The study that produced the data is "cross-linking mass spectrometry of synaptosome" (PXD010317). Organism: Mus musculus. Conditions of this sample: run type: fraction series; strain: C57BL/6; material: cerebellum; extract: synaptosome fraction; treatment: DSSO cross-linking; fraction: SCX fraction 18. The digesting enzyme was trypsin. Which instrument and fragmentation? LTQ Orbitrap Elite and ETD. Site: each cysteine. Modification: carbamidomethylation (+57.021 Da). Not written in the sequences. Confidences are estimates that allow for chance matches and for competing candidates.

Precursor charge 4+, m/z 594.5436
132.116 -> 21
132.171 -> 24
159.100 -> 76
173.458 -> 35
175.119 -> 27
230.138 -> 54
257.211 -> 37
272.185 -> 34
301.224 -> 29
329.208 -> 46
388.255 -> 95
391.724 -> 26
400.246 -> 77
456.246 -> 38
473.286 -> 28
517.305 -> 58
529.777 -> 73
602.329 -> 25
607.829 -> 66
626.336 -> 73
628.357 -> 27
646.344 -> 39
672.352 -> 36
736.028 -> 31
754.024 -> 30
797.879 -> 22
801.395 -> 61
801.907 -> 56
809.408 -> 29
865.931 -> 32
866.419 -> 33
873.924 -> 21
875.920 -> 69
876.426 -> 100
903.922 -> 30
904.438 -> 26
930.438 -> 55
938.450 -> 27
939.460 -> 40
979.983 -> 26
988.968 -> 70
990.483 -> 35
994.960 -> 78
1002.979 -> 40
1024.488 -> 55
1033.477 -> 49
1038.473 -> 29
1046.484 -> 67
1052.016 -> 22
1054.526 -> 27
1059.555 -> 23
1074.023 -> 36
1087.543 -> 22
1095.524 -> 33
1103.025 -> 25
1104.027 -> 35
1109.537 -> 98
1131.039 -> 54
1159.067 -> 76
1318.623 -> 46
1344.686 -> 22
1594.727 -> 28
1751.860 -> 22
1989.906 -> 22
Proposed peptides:
1. VALSEEEEEERFEREPAVAR | very strong, 99%
Modified residues: none | Molecular formula: C100H159N29O38 | Precursor error: +2.2 ppm | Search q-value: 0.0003 | Organism: Mus musculus
Annotated peaks:
132.116 -> 21 <n/a>
132.171 -> 24 <n/a>
159.100 -> 76 <z1>
173.458 -> 35 <n/a>
175.119 -> 27 <y1>
230.138 -> 54 <z2>
257.211 -> 37 <n/a>
272.185 -> 34 <n/a>
301.224 -> 29 <c3>
329.208 -> 46 <z3>
388.255 -> 95 <c4>
391.724 -> 26 <z7++>
400.246 -> 77 <z4>
456.246 -> 38 <z8++>
473.286 -> 28 <n/a>
517.305 -> 58 <c5>
529.777 -> 73 <z9++>
602.329 -> 25 <n/a>
607.829 -> 66 <z10++>
626.336 -> 73 <z6>
628.357 -> 27 <n/a>
646.344 -> 39 <c6>
672.352 -> 36 <z11++>
736.028 -> 31 <n/a>
754.024 -> 30 <z19+++>
797.879 -> 22 <c13++>
801.395 -> 61 <z13++>
801.907 -> 56 <n/a>
809.408 -> 29 <n/a>
865.931 -> 32 <z14++>
866.419 -> 33 <n/a>
873.924 -> 21 <n/a>
875.920 -> 69 <c14++>
876.426 -> 100 <c14++ M+1>
903.922 -> 30 <n/a>
904.438 -> 26 <c8>
930.438 -> 55 <z15++>
938.450 -> 27 <n/a>
939.460 -> 40 <n/a>
979.983 -> 26 <n/a>
988.968 -> 70 <c16++>
990.483 -> 35 <n/a>
994.960 -> 78 <z16++>
1002.979 -> 40 <n/a>
1024.488 -> 55 <c17++>
1033.477 -> 49 <c9>
1038.473 -> 29 <z17++>
1046.484 -> 67 <n/a>
1052.016 -> 22 <n/a>
1054.526 -> 27 <n/a>
1059.555 -> 23 <z9+H>
1074.023 -> 36 <c18++>
1087.543 -> 22 <n/a>
1095.524 -> 33 <n/a>
1103.025 -> 25 <n/a>
1104.027 -> 35 <n/a>
1109.537 -> 98 <c19++>
1131.039 -> 54 <n/a>
1159.067 -> 76 <n/a>
1318.623 -> 46 <c11>
1344.686 -> 22 <n/a>
1594.727 -> 28 <c13>
1751.860 -> 22 <n/a>
1989.906 -> 22 <n/a>